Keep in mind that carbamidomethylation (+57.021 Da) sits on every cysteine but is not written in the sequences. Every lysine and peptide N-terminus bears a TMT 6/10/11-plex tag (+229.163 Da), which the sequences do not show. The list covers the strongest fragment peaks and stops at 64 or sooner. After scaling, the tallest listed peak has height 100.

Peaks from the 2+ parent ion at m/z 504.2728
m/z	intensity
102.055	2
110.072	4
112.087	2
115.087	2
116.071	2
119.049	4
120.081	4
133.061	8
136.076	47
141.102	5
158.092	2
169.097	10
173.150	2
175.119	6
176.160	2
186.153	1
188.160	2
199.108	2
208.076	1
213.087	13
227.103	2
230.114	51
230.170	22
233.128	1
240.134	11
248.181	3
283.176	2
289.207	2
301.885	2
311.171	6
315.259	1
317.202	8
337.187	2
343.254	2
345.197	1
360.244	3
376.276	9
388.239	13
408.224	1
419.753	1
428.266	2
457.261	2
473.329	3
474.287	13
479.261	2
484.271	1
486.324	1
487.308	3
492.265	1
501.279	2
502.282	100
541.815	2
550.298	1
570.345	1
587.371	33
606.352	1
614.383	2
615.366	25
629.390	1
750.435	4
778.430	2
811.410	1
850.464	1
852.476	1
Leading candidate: SANIYPN
P(correct): 95%
Elemental formula: C42[13C]4H71N10[15N]O14
Bond coverage: 6 of 6
Protein match: NADH dehydrogenase [ubiquinone] 1 beta subcomplex subunit 4 (Ndufb4, Q9CQC7)
Protein positions: 73-79
Measured neutral mass: 1006.531 Da
Specificity: one end was not made by the enzyme
Order not shown by the fragments: none
Annotated peaks: b3 at 502.282 | y2 at 230.114 | imm. Y at 136.076 | a4 at 587.371 | b4 at 615.366 | cleaved tag at 230.170 | b2 at 388.239 | a3 at 474.287 | y2-NH3 at 213.087 | y1 at 133.061 | b1 at 317.202 | a5 at 750.435 | a2 at 360.244 | b5 at 778.430 | a1 at 289.207 | b3-H2O at 484.271

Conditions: Biological source: Mus musculus. Recorded for this sample: material: heart; mixed conditions: sexes and strains or genotypes in one TMT set; fraction: 3. Protease used: trypsin. Spectra were recorded on Q Exactive HF using HCD fragmentation.